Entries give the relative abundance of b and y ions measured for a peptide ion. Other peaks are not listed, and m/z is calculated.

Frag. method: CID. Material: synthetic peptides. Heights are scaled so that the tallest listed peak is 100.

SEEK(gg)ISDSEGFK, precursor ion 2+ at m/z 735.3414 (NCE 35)
(217.082,1) b2, (294.181,2) y2
(346.124,3) b3, (351.203,10) y3
(441.714,1) y8(2+), (480.245,4) y4
(562.783,13) y9(2+), (567.277,26) y5
(588.262,23) b4, (627.304,17) y10(2+)
(682.304,20) y6, (691.825,3) y11(2+)
(701.346,47) b5, (769.336,100) y7
(788.378,8) b6, (882.420,58) y8
(903.405,12) b7, (990.437,3) b8
(1119.480,7) b9, (1124.558,11) y9
(1176.501,4) b10, (1253.601,3) y10
(1323.570,8) b11

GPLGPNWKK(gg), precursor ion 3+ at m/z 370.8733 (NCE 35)
(155.081,25) b2, (261.156,7) y1
(268.166,21) b3, (288.169,5) y3(2+)
(325.187,7) b4, (345.190,2) y4(2+)
(389.251,5) y2, (393.716,59) y5(2+)
(422.240,100) b5, (478.769,84) y7(2+)
(527.296,12) y8(2+), (575.330,4) y3
(689.373,2) y4

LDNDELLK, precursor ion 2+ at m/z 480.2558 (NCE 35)
(147.113,8) y1, (229.118,36) b2
(260.197,10) y2, (343.161,3) b3
(366.200,2) y6(2+), (373.281,8) y3
(423.714,2) y7(2+), (458.188,12) b4
(502.324,9) y4, (587.231,2) b5
(617.350,12) y5, (700.315,5) b6
(731.393,100) y6, (813.399,8) b7
(846.420,34) y7

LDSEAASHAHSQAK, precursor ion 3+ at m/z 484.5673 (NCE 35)
(229.118,19) b2, (316.150,2) b3
(389.701,2) y7(2+), (433.241,9) y4
(445.193,2) b4, (468.736,16) y9(2+)
(504.254,47) y10(2+), (568.776,9) y11(2+)
(570.299,2) y5, (612.292,100) y12(2+)
(641.337,1) y6, (653.295,2) b13(2+)
(669.805,47) y13(2+), (674.299,1) b7